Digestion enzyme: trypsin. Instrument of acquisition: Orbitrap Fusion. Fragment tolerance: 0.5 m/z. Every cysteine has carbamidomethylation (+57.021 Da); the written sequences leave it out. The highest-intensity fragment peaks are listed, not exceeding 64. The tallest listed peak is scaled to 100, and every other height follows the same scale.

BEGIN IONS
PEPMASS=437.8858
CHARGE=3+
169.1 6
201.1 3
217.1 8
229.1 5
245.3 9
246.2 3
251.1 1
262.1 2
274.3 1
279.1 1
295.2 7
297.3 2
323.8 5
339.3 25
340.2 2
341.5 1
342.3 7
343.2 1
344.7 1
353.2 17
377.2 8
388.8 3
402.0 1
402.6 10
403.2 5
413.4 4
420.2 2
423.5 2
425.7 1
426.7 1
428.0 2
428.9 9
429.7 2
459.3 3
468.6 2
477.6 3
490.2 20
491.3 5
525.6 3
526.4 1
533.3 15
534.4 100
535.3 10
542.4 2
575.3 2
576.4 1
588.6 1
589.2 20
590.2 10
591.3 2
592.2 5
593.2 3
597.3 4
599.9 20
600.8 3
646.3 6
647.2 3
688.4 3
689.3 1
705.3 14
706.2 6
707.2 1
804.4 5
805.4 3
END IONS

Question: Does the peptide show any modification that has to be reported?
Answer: No, there is none to report.

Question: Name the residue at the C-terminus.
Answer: It is lysine (K).

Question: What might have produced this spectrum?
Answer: EDEHVIVLDDK
Posterior probability: 99%

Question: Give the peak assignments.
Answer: 217.1 [a2]; 295.2 [y5++]; 353.2 [b6-H2O++]; 377.2 [y3]; 402.6 [b7-H2O++]; 490.2 [y4]; 491.3 [y4 M+1]; 534.4 [y9++]; 589.2 [y5]; 590.2 [y5 M+1]; 705.3 [b6-H2O]; 706.2 [b6-H2O M+1]; 804.4 [b7-H2O]; 805.4 [b7-H2O M+1]

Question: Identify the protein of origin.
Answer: Protein disulfide-isomerase (KP509_01G011100, A0A8T2VI33), residues 30 to 40.

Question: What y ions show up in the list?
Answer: y3, y4, y5 and y9.

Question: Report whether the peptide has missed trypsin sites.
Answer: Zero missed sites.